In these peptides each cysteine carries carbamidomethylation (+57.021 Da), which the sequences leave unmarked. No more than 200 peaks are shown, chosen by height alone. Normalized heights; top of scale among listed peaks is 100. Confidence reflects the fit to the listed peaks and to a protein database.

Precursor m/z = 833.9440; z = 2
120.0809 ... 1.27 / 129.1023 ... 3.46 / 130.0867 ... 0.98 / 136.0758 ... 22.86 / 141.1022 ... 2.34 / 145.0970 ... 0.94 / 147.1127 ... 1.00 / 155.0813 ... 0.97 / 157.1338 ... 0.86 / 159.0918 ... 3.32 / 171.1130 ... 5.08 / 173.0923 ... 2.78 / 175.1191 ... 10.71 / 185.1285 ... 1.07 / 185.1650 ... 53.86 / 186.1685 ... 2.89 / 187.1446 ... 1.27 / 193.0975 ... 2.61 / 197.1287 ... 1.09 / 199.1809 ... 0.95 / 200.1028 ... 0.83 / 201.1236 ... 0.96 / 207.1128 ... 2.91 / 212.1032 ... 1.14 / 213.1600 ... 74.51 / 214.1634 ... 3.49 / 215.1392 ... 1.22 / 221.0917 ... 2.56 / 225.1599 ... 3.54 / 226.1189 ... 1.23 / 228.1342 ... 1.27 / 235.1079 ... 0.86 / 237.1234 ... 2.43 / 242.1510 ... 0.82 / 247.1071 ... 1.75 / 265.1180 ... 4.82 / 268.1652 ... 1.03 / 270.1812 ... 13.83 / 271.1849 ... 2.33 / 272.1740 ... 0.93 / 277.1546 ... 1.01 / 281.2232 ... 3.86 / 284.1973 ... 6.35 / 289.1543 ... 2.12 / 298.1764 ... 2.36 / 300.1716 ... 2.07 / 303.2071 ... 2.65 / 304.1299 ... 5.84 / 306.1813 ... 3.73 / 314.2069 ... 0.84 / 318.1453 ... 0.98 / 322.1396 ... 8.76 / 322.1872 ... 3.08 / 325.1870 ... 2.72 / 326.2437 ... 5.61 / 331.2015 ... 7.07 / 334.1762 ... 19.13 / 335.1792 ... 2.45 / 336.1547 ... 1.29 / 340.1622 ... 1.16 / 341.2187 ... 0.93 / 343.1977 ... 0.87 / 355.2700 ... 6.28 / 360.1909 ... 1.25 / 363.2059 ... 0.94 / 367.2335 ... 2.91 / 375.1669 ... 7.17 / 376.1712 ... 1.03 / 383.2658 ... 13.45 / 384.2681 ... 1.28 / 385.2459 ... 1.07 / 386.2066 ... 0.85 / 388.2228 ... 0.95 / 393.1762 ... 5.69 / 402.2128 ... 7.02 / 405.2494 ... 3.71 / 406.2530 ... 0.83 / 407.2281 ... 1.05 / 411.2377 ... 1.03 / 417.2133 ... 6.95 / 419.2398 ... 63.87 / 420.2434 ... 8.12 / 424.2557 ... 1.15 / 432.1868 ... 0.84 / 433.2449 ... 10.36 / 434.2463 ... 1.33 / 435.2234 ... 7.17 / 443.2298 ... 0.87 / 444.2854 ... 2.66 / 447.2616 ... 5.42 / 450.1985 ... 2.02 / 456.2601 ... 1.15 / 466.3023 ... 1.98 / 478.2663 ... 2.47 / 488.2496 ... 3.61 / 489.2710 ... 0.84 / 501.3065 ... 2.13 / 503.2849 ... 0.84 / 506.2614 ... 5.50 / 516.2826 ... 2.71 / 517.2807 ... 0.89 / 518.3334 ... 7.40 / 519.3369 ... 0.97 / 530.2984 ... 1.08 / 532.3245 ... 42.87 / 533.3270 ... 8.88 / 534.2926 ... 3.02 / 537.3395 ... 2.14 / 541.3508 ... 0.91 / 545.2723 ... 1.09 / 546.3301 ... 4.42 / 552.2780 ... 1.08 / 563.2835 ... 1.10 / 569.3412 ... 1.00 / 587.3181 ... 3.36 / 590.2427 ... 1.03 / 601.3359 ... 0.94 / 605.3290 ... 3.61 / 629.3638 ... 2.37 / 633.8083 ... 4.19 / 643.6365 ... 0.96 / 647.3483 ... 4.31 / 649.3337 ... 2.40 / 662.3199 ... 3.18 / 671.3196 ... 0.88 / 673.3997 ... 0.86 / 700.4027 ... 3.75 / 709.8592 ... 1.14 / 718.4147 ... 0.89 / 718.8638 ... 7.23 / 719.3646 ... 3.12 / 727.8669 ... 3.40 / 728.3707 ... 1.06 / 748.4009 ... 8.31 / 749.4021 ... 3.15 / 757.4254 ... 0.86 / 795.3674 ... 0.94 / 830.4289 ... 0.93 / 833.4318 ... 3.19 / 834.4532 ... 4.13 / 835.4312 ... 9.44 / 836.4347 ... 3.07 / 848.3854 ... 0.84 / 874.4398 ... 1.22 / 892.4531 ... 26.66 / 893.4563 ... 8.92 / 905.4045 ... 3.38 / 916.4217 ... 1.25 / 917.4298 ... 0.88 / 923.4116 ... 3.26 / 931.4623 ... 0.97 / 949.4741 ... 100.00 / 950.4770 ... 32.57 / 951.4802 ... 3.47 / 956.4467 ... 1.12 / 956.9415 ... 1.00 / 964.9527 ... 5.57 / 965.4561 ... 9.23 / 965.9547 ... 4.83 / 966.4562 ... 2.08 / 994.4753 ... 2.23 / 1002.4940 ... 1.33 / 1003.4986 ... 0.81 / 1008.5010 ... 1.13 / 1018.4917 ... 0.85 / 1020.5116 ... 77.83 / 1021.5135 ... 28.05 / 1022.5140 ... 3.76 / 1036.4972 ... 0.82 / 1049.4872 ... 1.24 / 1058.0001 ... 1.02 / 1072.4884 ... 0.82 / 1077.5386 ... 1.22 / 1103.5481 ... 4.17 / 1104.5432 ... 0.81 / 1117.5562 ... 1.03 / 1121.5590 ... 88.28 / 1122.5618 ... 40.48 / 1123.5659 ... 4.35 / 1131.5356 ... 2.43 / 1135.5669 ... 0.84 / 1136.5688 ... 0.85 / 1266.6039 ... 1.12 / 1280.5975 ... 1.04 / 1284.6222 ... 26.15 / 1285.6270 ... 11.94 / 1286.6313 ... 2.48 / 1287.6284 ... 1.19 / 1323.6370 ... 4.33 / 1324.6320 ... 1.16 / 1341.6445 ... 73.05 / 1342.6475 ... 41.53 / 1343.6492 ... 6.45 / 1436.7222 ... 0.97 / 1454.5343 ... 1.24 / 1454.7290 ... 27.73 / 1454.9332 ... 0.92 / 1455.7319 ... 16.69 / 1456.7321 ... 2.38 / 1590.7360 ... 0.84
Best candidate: LVIGYTAGGSTDIPFR
Estimated confidence: very high, 99%
Mods: none
Elemental formula: C76H119N19O23
Theoretical neutral mass: 1665.8726 Da
Matched intensity: 83%
Bonds covered: 13 of 15
Neutral mass: 1665.873 Da
Labelled peaks:
949.4741: y9
1121.5590: y11
1020.5116: y10
213.1600: b2
1341.6445: y13
419.2398: y3
185.1650: a2
532.3245: y4
1342.6475: y13 13C
1122.5618: y11 13C
950.4770: y9 13C
1021.5135: y10 13C
1454.7290: y14
892.4531: y8
1284.6222: y12
136.0758: imm(Y)
334.1762: int. IGY
1455.7319: y14 13C
270.1812: int. VIG
383.2658: b4
1285.6270: y12 13C
175.1191: y1
433.2449: int. VIGY
893.4563: y8 13C
533.3270: y4 13C
322.1396: int. GYT
748.4009: y6
420.2434: y3 13C
518.3334: a5
718.8638: y14-H2O^2
435.2234: int. IGYT
402.2128: y3-NH3
1343.6492: y13 13C2
355.2700: a4
304.1299: int. GYT-H2O
393.1762: int. GYTA
326.2437: b3
171.1130: int. IG
265.1180: int. YT
546.3301: b5
1123.5659: y11 13C2
1323.6370: y13-H2O
647.3483: y5
633.8083: y12-H2O^2
1103.5481: y11-H2O
1022.5140: y10 13C2
700.4027: b7-H2O
214.1634: b2 13C
951.4802: y9 13C2
727.8669: y14^2
662.3199: y13-H2O^2
749.4021: y6 13C
719.3646: y14-H2O^2 13C
322.1872: y2
186.1685: a2 13C
173.0923: int. TA
193.0975: int. GY-CO
221.0917: int. GY
1286.6313: y12 13C2
335.1792: int. IGY 13C
237.1234: int. YT-CO
1456.7321: y14 13C2
629.3638: b6-H2O
271.1849: int. VIG 13C
247.1071: int. YT-H2O
1002.4940: y10-H2O
434.2463: int. VIGY 13C
336.1547: int. YTA
384.2681: b4 13C
120.0809: imm(F)
874.4398: y8-H2O
1287.6284: y12 13C3
1324.6320: y13-H2O 13C
1266.6039: y12-H2O
552.2780: y11-H2O^2
728.3707: y14^2 13C
1117.5562: b12-H2O
318.1453: int. YTA-H2O
931.4623: y9-H2O
519.3369: a5 13C
1436.7222: y14-H2O
155.0813: int. TA-H2O
145.0970: int. TA-CO
718.4147: b7
671.3196: y13^2
757.4254: b8-H2O
1136.5688: b12 13C
1135.5669: b12
1003.4986: y10-H2O 13C
1104.5432: y11-H2O 13C

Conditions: The sample analysed here came from Cupriavidus necator H16. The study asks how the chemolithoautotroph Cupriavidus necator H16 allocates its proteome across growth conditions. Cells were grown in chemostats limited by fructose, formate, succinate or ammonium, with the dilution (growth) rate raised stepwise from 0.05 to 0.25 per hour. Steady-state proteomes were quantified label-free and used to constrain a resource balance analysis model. Sample details: strain: H16 (DSM 428); genome: GCA_000009285.2; material: whole cells; setting: chemostat steady state; medium: minimal medium, ammonium limitation (fructose carbon source); dilution rate: 0.25 per hour. Digestion: trypsin. MS/MS on Q Exactive HF, fragmentation by HCD.